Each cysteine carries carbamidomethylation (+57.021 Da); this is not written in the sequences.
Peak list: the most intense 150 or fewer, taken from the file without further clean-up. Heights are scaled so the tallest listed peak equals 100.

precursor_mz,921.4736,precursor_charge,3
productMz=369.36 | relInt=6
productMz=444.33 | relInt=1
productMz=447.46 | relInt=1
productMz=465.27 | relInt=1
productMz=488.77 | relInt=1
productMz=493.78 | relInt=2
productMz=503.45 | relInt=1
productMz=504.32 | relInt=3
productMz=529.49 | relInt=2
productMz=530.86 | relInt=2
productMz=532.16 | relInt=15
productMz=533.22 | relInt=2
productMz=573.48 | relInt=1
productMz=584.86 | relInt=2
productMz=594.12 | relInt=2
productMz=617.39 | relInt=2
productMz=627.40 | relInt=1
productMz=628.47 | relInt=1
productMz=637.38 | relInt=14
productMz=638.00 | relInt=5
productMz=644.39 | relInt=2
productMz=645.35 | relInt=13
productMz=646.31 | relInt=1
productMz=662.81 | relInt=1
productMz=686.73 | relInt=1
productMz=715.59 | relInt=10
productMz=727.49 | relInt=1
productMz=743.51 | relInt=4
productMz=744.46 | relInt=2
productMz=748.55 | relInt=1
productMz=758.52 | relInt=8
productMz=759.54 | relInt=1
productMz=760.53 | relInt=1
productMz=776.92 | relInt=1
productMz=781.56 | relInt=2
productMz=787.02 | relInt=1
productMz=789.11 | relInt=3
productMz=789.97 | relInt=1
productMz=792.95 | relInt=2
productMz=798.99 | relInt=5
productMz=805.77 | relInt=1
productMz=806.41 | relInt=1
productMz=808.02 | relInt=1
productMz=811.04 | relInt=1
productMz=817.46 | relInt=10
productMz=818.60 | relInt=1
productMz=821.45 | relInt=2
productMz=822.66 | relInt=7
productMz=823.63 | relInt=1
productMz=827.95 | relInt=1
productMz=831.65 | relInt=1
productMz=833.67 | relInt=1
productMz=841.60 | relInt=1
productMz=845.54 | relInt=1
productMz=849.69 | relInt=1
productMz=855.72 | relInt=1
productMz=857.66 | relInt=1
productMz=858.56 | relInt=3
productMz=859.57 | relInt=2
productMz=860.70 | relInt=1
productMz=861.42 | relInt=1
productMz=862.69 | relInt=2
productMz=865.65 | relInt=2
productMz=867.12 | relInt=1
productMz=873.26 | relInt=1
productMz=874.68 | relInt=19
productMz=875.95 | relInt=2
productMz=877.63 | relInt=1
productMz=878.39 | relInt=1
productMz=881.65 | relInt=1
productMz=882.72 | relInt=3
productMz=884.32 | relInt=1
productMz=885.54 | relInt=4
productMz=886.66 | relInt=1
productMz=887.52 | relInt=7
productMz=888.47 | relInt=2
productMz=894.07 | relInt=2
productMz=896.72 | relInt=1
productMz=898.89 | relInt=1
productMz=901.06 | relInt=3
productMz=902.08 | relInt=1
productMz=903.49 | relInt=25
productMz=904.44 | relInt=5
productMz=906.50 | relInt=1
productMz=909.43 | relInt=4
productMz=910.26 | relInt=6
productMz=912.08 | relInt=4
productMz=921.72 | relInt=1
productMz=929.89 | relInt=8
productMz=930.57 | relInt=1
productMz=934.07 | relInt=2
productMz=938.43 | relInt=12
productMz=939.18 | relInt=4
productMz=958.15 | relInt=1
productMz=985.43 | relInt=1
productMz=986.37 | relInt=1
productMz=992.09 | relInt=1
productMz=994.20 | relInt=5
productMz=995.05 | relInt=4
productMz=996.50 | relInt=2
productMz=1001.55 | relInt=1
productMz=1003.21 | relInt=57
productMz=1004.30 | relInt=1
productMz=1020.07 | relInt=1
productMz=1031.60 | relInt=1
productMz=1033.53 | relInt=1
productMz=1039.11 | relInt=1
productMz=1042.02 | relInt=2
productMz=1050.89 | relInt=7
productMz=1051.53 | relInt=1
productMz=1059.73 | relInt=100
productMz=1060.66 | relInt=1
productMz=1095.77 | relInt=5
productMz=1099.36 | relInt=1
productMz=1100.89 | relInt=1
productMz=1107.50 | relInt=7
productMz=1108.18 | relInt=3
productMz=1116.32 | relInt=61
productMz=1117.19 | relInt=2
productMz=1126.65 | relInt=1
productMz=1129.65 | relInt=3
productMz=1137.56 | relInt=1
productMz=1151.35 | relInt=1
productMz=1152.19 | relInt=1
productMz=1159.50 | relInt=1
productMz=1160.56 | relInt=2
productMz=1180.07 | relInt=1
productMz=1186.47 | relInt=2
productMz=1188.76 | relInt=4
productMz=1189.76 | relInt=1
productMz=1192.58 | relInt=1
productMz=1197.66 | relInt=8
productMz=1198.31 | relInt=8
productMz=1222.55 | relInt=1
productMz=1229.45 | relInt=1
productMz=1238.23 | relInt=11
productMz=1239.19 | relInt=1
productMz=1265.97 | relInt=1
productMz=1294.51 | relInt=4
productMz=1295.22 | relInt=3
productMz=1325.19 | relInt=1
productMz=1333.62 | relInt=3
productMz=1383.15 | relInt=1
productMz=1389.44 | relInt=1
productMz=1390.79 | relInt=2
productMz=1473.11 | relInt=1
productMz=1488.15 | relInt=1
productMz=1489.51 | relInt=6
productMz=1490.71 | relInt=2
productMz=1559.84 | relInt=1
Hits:
#1 [Gln->pyro-Glu]-QSVAYILEQNGFGVSEAKDGLEGVLR, 0.99
Modifications: cyclisation to pyroglutamate on the N-terminus
Molecular formula: C122H192N32O41
Calculated monoisotopic mass: 2761.3923 Da
Explained intensity: 62%
Protein: Chemotaxis response regulator (BB_0570, O51517)
Protein positions: 16-41
Labelled peaks: y20++ at 1059.73, y21++ at 1116.32, y19++ at 1003.21, y17++ at 874.68, b5 at 532.16, y12++ at 637.38, b6 at 645.35, y18++ at 938.43, b24++ at 1238.23, y14++ at 715.59, y16++ at 817.46, b7 at 758.52, y18-H2O++ or y18-NH3++ at 929.89, y22++ at 1197.66, b8 at 887.52, y23+++ at 822.66, y22+++ at 798.99, b21++ at 1095.77, y7 at 743.51, b12 at 1333.62, y8 at 858.56, b10 at 1129.65, a5 at 504.32, y10++ at 529.49, y8 isotope at 859.57, b8 isotope at 888.47, y7 isotope at 744.46, b5 isotope at 533.22, b6 isotope at 646.31, b7 isotope at 759.54

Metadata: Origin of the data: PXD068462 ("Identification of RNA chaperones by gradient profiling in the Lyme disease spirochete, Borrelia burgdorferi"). The sample derives from Borreliella burgdorferi. Gradient profiling of Borrelia burgdorferi lysate on a glycerol gradient to find RNA-binding proteins that co-sediment with small RNAs and nascent mRNAs. Proteins in each gradient fraction of one lysate were identified by label-free LC-MS/MS; candidate proteins were then tested for RNA chaperone activity in vitro. Sample details: run type: fraction series; strain: B31-5A4; material: cell lysate; medium: BSK-II medium; extract: glycerol gradient 10-40% fraction; fraction: fraction 1. Protease for the digest: trypsin. MS2 spectra: CID, acquired on LTQ Orbitrap Velos. Low-resolution MS/MS; allow 0.5 m/z on fragment masses.